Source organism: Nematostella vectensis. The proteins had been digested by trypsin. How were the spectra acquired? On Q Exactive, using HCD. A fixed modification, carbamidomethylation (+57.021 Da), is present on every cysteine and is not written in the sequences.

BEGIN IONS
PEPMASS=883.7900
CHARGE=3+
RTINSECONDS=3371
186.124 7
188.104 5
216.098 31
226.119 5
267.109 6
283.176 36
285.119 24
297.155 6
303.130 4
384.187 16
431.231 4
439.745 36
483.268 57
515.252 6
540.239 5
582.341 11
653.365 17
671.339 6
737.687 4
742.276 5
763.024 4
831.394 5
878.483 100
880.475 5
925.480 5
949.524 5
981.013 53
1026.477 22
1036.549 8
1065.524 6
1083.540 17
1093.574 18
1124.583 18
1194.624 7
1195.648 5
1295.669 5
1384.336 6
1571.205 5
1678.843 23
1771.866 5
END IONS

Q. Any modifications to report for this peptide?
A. Negative.

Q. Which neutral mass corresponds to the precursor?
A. Evaluating 3 × (m/z − 1.00728) gives 2648.348 Da.

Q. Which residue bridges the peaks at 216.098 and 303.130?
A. Gap: 87.032 | Match: serine (S) | Residue mass: 87.032

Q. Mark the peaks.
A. [(483.268, "y4"), (582.341, "y5"), (653.365, "y6"), (878.483, "y8"), (439.745, "y8++"), (949.524, "y9"), (1036.549, "y10"), (1093.574, "y11"), (1194.624, "y12"), (1295.669, "y13"), (1678.843, "y17"), (981.013, "y20++"), (1124.583, "y23++"), (216.098, "b2"), (303.130, "b3"), (1771.866, "b19"), (431.231, "y8-NH3++"), (285.119, "b3-H2O"), (384.187, "b4-H2O"), (671.339, "b7-H2O"), (188.104, "a2"), (186.124, "int(GK)"), (226.119, "int(PQ)"), (283.176, "int(PGK)"), (297.155, "int(APQ)")]

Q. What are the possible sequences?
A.
  NTSVSSLPGKPASQTTGSAPQAVPNPR, very high, 99%

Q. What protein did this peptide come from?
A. LsmAD domain-containing protein (NEMVEDRAFT_v1g243962, A7SAG3), residues 395 to 421.

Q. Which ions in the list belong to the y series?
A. y4, y5, y6, y8, y9, y10, y11, y12, y13, y17, y20 and y23.

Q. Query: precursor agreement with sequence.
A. Taking 883.7912 as the calculated m/z, the error equals -1.4 ppm.